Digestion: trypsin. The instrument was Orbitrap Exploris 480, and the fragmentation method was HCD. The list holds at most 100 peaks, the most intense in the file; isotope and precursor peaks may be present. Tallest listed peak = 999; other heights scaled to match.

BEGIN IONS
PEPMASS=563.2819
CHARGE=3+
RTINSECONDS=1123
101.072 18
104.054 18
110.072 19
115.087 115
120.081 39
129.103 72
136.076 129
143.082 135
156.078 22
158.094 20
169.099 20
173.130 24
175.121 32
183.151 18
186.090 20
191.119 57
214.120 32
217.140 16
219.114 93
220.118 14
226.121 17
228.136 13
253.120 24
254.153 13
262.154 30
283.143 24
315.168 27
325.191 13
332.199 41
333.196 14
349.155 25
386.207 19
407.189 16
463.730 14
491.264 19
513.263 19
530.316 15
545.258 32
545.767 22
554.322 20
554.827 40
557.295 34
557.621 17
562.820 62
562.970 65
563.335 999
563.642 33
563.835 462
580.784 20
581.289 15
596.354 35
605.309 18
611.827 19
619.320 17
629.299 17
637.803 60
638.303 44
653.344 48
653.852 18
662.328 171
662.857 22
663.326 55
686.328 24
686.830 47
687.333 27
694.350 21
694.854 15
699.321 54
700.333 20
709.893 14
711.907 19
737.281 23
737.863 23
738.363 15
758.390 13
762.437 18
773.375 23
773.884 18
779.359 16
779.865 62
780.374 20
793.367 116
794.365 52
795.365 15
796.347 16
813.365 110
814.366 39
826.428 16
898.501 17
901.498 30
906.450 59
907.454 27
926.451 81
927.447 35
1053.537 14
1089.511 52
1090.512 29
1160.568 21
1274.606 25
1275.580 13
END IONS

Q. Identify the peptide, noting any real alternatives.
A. AAASINAYLNGENRSH
Posterior probability: 0.99

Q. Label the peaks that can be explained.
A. {"110.072": "H immonium", "115.087": "a(2)", "136.076": "Y immonium", "143.082": "b(2)", "156.078": "y(1)", "214.120": "b(3)", "283.143": "b(4)-H2O", "315.168": "int. SIN", "349.155": "int. NAY", "386.207": "int. ASIN", "407.189": "y(7)(2+)", "463.730": "y(8)(2+)", "513.263": "y(4)", "545.258": "y(9)(2+)", "580.784": "y(10)(2+)", "581.289": "y(10)(2+) 13C", "629.299": "y(11)-NH3(2+)", "637.803": "y(11)(2+)", "638.303": "y(11)(2+) 13C", "694.350": "y(12)(2+)", "694.854": "y(12)(2+) 13C", "699.321": "y(6)", "737.863": "y(13)(2+)", "738.363": "y(13)(2+) 13C", "773.375": "y(14)(2+)", "773.884": "y(14)(2+) 13C", "796.347": "y(7)-NH3", "813.365": "y(7)", "814.366": "y(7) 13C", "926.451": "y(8)", "927.447": "y(8) 13C", "1089.511": "y(9)", "1090.512": "y(9) 13C", "1160.568": "y(10)", "1274.606": "y(11)"}

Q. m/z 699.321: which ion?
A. The peak at m/z 699.321 is the ion y(6), which here means the last 6 residues (GENRSH), charge 1+.

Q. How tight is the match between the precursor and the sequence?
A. Calc. m/z 563.2764, error +9.7 ppm.